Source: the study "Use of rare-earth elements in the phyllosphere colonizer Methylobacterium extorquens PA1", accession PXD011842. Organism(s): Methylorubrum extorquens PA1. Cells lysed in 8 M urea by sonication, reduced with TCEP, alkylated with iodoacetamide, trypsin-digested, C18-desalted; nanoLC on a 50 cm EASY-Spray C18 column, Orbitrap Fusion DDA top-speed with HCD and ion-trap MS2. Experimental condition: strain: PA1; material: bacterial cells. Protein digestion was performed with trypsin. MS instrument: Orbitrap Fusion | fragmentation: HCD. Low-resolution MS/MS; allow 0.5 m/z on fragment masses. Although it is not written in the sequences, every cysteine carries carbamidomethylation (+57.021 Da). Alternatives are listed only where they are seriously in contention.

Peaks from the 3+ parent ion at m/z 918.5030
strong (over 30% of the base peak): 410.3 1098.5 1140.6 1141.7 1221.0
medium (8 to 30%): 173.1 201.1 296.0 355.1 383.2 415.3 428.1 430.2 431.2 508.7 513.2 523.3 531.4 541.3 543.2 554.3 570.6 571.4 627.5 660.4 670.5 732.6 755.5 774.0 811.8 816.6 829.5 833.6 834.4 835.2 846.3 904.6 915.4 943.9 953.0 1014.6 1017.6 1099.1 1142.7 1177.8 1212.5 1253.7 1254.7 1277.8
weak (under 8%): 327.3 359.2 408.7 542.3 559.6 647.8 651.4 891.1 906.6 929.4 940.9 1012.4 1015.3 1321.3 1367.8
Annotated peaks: y4 = 531.4, y5 = 660.4, y7 = 816.6, y7++ = 408.7, y8 = 915.4, y11 = 1140.6, y12 = 1253.7, y17++ = 891.1, y18++ = 940.9, y21++ = 1098.5, y21+++ = 732.6, y24++ = 1221.0, b2 = 201.1, b6 = 559.6, b4-H2O = 383.2, b6-H2O = 541.3, a2 = 173.1, y12++ or y18+++ = 627.5, b6-H2O M+1 = 542.3, y11 M+1 = 1141.7, y12 M+1 = 1254.7
Rank 1: LSLSGTPAFVIGDEILPGAVGVEPMRK
Assignment confidence: 90%
Bonds covered: 11 of 26 | Neutral mass: 2752.487 Da | Residues whose order the peaks leave open: L1-S2, S4-T6, P7-F9, I11-I15, P17-A19, G21-V22, P24-K27